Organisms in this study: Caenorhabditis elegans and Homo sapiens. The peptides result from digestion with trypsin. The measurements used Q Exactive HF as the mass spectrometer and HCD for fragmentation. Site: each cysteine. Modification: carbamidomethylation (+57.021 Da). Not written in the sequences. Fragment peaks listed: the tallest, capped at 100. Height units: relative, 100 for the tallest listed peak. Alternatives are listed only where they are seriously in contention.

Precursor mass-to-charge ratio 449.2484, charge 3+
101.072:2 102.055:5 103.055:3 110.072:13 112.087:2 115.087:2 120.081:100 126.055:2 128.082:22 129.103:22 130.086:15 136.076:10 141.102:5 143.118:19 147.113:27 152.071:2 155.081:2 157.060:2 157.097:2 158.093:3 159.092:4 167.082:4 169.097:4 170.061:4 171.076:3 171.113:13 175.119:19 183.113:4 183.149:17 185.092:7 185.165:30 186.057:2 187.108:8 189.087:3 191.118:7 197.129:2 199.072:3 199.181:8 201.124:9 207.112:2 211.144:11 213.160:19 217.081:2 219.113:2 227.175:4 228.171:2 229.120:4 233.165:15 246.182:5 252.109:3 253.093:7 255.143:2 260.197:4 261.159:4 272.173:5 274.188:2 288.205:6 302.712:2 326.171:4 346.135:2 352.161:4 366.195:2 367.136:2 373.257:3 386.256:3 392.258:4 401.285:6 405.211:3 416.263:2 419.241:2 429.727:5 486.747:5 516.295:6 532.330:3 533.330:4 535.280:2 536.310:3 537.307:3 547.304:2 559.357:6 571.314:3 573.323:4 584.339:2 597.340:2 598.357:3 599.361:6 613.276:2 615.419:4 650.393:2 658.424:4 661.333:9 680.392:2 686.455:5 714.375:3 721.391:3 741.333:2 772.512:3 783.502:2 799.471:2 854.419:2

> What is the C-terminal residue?
Residue: lysine (K).

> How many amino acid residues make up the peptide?
11 residues.

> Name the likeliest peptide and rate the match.
FLINHDFNVVK, 0.99

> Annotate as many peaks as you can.
ion	m/z
F immonium	120.081
y(1)	147.113
y(1)-H2O	129.103
y(1)-NH3	130.086
a(2)	233.165
H immonium	110.072
y(2)	246.182
y(7)++	429.727
y(8)++	486.747
b(2)	261.159
y(6)	721.391
int. NHD	367.136
y(2)-H2O	228.171

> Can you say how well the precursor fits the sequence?
Computed m/z 449.2470, giving +3.2 ppm error.